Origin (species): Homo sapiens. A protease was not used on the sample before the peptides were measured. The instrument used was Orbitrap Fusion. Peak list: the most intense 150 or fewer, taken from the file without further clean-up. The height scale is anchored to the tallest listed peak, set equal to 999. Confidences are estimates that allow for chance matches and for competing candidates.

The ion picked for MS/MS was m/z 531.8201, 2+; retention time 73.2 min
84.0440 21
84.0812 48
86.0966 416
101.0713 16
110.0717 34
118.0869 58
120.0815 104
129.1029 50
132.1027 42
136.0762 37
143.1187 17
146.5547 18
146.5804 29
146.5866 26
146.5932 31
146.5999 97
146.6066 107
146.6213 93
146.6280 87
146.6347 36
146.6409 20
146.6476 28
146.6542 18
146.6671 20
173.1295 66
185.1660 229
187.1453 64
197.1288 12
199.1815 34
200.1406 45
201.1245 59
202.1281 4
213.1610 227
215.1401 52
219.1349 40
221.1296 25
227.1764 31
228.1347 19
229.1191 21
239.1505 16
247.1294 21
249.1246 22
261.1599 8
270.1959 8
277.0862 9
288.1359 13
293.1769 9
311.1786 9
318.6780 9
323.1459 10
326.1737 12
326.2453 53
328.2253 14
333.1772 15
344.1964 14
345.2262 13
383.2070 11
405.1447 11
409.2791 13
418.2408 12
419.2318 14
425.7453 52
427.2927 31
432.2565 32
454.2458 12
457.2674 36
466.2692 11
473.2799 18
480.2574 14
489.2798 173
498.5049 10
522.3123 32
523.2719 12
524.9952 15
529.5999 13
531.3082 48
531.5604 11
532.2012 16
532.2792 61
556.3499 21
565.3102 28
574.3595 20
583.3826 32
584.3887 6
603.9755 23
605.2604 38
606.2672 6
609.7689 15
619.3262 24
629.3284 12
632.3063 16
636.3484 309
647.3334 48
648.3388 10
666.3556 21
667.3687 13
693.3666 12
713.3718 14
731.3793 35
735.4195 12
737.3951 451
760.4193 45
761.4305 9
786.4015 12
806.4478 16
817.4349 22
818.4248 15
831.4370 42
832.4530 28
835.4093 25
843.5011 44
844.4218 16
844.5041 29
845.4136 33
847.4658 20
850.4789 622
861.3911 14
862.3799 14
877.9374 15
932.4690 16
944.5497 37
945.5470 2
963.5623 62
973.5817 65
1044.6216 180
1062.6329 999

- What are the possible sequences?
  VLLTFGSVRA (prob. 99%)

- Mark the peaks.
  precursor	1062.6329
y8	850.4789
y7	737.3951
immonium L/I	86.0966
y6	636.3484
a2	185.1660
b2	213.1610
y5	489.2798
immonium F	120.0815
b9	973.5817
int. LT-CO	187.1453
y9	963.5623
b3	326.2453
int. LT	215.1401
y8^2	425.7453
int. LL-CO	199.1815
y4	432.2565
int. LL	227.1764
b4	427.2927
int. TF-CO	221.1296
y6-NH3	619.3262
int. TF	249.1246
b5-H2O	556.3499
b5	574.3595
y9-H2O^2	473.2799
int. LLT	328.2253
int. LTFG	419.2318
y3	345.2262
b4-H2O	409.2791
int. LT-H2O	197.1288
y6^2	318.6780

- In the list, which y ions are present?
  y3, y4, y5, y6, y7, y8 and y9.

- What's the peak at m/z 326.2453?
  Peak m/z 326.2453 -> b3: the first 3 residues (VLL), charge 1+.

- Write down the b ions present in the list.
  b2, b3, b4, b5 and b9.